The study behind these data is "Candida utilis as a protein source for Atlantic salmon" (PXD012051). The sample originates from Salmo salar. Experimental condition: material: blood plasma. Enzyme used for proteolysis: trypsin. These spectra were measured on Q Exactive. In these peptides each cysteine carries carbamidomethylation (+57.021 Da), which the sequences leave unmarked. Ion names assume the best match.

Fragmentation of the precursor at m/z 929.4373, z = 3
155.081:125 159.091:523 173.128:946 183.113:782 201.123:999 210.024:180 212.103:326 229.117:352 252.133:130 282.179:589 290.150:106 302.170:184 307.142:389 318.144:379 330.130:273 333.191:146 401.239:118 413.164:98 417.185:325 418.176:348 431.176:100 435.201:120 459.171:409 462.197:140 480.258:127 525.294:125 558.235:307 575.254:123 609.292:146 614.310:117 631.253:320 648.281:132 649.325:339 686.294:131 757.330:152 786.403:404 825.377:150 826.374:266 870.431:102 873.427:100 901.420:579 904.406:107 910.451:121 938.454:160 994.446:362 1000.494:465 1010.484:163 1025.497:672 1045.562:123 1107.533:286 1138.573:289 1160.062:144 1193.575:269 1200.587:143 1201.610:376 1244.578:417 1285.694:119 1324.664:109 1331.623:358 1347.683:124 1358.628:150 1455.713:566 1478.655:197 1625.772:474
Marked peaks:
| m/z | ion |
|---|---|
| 333.191 | y2 |
| 480.258 | y3 |
| 609.292 | y4 |
| 825.377 | y6 |
| 938.454 | y7 |
| 1025.497 | y8 |
| 1138.573 | y9 |
| 1455.713 | y12 |
| 330.130 | b3 |
| 459.171 | b4 |
| 558.235 | b5 |
| 757.330 | b7 |
| 904.406 | b8 |
| 431.176 | a4 |
| 318.144 | PGY internal |
| 401.239 | LSLS internal |
| 159.091 | immonium W |
Candidate: N(deam)DVEVAQFQNNAPGYLSLSEEFWK
Match probability: 0.95
Modifications: deamidation on N1
Molecular formula: C126H180N30O42
Calculated mass: 2785.2871 Da
Precursor mass error: +1.1 ppm
Share of listed intensity explained: 26%
Backbone bonds with an ion: 13 of 23
Source protein: Complement component C7 (CO7, B5X0R1)
Protein positions: 249-272
Taxon: Salmo salar
Observed mass: 2785.290 Da
Order not fixed by the main ion series: N1-V3, A6-Q7, Q9-A12, P13-Y15, S19-E20, W23-K24